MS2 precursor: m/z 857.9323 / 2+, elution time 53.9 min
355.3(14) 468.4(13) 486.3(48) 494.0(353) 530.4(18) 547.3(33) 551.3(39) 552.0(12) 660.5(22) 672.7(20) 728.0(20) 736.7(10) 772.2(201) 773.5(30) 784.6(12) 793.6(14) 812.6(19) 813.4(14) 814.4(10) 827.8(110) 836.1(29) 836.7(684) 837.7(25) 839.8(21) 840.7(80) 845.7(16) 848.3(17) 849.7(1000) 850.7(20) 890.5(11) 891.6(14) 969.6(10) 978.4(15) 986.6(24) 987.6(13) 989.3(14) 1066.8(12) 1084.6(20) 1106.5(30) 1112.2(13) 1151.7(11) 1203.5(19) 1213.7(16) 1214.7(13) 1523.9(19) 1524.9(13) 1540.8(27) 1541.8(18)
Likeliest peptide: [Carbamyl]-EAQLEDGRIIGWER, 85%; anything else, 15%
Modified residues: carbamylation on the N-terminus | Elemental formula: C73H115N23O25 | Bond coverage: 8 of 13 | Neutral mass: 1713.850 Da | Residues the ladder does not order: A2-Q3, L4-E5, G7-R8, G11-E13
Assigned peaks:
355.3(14)(unknown) 468.4(13)(unknown) 486.3(48)(unknown) 494.0(353)(y8++) 530.4(18)(unknown) 547.3(33)(y4) 551.3(39)(y9++) 552.0(12)(unknown) 660.5(22)(y5) 672.7(20)(y11++) 728.0(20)(unknown) 736.7(10)(unknown) 772.2(201)(y13++) 773.5(30)(y6) 784.6(12)(unknown) 793.6(14)(unknown) 812.6(19)(unknown) 813.4(14)(unknown) 814.4(10)(unknown) 827.8(110)(unknown) 836.1(29)(unknown) 836.7(684)(unknown) 837.7(25)(unknown) 839.8(21)(unknown) 840.7(80)(unknown) 845.7(16)(unknown) 848.3(17)(unknown) 849.7(1000)(unknown) 850.7(20)(unknown) 890.5(11)(unknown) 891.6(14)(unknown) 969.6(10)(unknown) 978.4(15)(unknown) 986.6(24)(y8) 987.6(13)(y8 isotope) 989.3(14)(unknown) 1066.8(12)(unknown) 1084.6(20)(unknown) 1106.5(30)(unknown) 1112.2(13)(unknown) 1151.7(11)(unknown) 1203.5(19)(unknown) 1213.7(16)(unknown) 1214.7(13)(unknown) 1523.9(19)(unknown) 1524.9(13)(unknown) 1540.8(27)(b13) 1541.8(18)(b13 isotope)

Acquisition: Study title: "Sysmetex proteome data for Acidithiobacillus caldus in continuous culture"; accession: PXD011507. Organism: Acidithiobacillus caldus. The sample: strain: DSM 8584; genome: GCF_000175575.2; setting: axenic continuous culture, 38 °C; medium: Mackintosh basal salt medium with 5 mM potassium tetrathionate, pH 2.0. Proteins were subjected to digestion with trypsin. Instrument and fragmentation method: LTQ Orbitrap Elite, CID. MS2 resolution: low (0.5 m/z tolerance).